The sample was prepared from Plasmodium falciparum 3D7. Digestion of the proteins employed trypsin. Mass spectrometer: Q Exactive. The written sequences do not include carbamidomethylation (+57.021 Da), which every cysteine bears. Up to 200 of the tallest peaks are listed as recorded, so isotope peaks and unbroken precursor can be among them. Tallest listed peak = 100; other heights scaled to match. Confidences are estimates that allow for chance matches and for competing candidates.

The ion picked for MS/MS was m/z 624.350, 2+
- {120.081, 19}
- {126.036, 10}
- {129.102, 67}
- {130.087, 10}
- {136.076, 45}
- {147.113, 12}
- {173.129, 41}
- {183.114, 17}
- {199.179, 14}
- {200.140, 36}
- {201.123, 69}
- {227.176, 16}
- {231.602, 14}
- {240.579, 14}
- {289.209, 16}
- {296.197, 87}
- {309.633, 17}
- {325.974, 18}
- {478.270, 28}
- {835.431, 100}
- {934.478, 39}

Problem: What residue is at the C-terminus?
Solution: K (lysine).

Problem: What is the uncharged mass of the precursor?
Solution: Computed: 1246.685 Da. Method: (m/z − 1.00728) × 2.

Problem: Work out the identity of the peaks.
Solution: 147.113 is y1 | 478.270 is y4 | 835.431 is y7 | 201.123 is b2 | 129.102 is y1-18 | 130.087 is y1-17 | 183.114 is b2-18 | 296.197 is b3-18 | 173.129 is a2

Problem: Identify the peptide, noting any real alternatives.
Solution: LSLVDIESMIK, high, 99%

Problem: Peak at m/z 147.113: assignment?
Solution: The signal at m/z 147.113 is annotated y1: the last residue (K), charge 1+.

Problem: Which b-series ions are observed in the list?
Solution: b2.

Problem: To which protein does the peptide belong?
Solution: ABC transporter ATM1 (ABCB6, Q8IDH9), residues 651 to 661.